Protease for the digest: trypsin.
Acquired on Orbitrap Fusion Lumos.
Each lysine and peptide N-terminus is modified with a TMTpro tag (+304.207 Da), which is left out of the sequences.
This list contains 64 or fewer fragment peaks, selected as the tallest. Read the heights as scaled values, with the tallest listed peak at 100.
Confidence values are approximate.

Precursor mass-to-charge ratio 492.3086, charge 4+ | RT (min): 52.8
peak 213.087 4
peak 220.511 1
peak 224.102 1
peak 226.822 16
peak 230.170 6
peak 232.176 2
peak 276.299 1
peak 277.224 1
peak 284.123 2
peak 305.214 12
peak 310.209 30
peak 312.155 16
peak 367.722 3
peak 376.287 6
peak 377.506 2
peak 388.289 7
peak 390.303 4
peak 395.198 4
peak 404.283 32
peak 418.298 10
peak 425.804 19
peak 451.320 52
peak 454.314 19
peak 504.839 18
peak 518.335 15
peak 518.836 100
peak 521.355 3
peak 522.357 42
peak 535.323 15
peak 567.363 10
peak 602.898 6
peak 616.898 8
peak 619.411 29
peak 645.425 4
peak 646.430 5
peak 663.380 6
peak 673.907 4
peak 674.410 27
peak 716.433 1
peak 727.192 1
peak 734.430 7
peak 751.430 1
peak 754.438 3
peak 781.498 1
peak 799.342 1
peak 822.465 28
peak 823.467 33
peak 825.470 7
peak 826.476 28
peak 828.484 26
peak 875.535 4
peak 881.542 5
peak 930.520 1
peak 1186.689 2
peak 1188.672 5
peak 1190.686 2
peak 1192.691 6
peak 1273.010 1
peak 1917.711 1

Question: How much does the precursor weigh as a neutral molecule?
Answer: Mass (neutral) 1965.205 Da, computed as (m/z − 1.00728) × 4.

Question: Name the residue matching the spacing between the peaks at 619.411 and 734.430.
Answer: Measured gap 115.019 versus residue mass 115.027: a match to aspartate (D).

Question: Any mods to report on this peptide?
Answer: Negative.

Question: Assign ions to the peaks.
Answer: [(213.087, "internal DP"), (284.123, "internal GEP"), (305.214, "cleaved tag"), (310.209, "y3++"), (312.155, "internal PVD"), (367.722, "y4++"), (390.303, "a1"), (418.298, "b1"), (425.804, "b2++"), (451.320, "y1"), (454.314, "b3++"), (518.836, "b4++"), (522.357, "y2"), (567.363, "b5++"), (616.898, "b6++"), (619.411, "y3"), (674.410, "b7++"), (734.430, "y4")]

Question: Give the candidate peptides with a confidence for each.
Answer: IKGEPVDPAK
Confidence in the match: secure